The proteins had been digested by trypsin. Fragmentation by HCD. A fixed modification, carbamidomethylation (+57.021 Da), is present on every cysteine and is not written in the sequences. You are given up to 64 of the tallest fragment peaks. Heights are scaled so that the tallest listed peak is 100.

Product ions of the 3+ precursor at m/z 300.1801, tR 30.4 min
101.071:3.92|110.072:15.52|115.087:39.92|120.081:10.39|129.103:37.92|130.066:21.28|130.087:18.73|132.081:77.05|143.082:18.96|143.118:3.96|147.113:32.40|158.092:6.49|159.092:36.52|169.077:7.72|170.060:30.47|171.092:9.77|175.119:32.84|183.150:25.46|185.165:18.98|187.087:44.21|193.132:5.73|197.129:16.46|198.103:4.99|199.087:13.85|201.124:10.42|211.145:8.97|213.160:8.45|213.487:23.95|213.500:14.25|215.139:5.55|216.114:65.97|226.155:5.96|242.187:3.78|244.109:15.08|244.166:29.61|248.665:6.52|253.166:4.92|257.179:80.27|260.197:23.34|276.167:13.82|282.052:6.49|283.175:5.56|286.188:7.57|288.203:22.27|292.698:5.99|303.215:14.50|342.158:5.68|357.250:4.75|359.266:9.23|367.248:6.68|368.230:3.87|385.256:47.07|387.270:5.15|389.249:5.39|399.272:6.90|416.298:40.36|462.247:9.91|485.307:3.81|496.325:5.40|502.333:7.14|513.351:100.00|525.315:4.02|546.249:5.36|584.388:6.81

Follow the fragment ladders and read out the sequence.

The neutral mass is 897.518 Da for the 3+ precursor at m/z 300.1801.

y ladder (C-terminus first), start = water + proton (19.018):
y1 147.113: +128.095 = K
y2 303.215: +156.102 = R
y3 416.298: +113.083 = L/I
y4 513.351: +97.053 = P
y5 584.388: +71.037 = A
From the last y ion to the intact peptide (MH+): 314.14 = possibly Q + W

These steps get as far as <314.14>APLRK, leaving the gaps open. L = Leu or Ile.

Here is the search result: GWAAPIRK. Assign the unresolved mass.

The gap of 314.14 is GWA, calculated 314.138.
Peptide mass: 897.518 Da (calculated).

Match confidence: 0.99
Peak identities: y1-H2O (129.103), y1-NH3 (130.087), y1 (147.113), imm(W) (159.092), a2 (216.114), b2 (244.109), y4-NH3^2+ (248.665), y4^2+ (257.179), y2-NH3 (286.188), y5^2+ (292.698), y2 (303.215), int(PIR) (367.248), y3-NH3 (399.272), y3 (416.298), y4-NH3 (496.325), y4 (513.351), y5 (584.388)